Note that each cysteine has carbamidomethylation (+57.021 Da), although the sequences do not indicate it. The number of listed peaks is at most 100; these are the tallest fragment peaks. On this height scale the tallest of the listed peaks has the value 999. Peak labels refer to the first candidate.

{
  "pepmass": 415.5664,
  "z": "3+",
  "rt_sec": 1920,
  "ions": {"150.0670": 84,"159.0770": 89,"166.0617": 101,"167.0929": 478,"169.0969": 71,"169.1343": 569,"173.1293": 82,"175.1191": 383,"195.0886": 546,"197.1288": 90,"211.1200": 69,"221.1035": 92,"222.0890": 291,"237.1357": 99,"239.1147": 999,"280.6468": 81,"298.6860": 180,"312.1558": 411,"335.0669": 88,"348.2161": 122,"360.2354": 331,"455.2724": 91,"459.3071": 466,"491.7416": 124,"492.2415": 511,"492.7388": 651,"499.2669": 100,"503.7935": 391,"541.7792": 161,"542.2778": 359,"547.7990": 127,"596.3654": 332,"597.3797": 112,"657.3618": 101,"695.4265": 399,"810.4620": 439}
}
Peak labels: y1 at 175.12, y3 at 360.24, y4 at 459.31, y5 at 596.37, y5++ at 298.69, y6 at 695.43, y6++ at 348.22, y7 at 810.46, y8++ at 455.27, y9++ at 503.79, b2 at 239.11, b2-H2O at 221.10, a2 at 211.12, internal PV-CO at 169.13, internal PV at 197.13, internal VH at 237.14, internal PVD at 312.16
Call: THPVDVHVGKR 0.99
Formula: C54H89N19O15
Precursor error: -0.9 ppm
Intensity explained: 57%
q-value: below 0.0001
Source protein: DNA-binding protein, putative (SPO2959, Q5LP89)
Organism: Ruegeria pomeroyi
Observed mass: 1243.677 Da
Residues whose order the peaks leave open: T1-H2, G9-K10

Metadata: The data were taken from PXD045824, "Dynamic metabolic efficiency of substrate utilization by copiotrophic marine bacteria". The study covers Alteromonas macleodii and Ruegeria pomeroyi DSS-3. Recorded for this sample: strain: DSS-3; material: cells; medium: acetate. Digestion was done with trypsin. The instrument in this experiment was Orbitrap Fusion.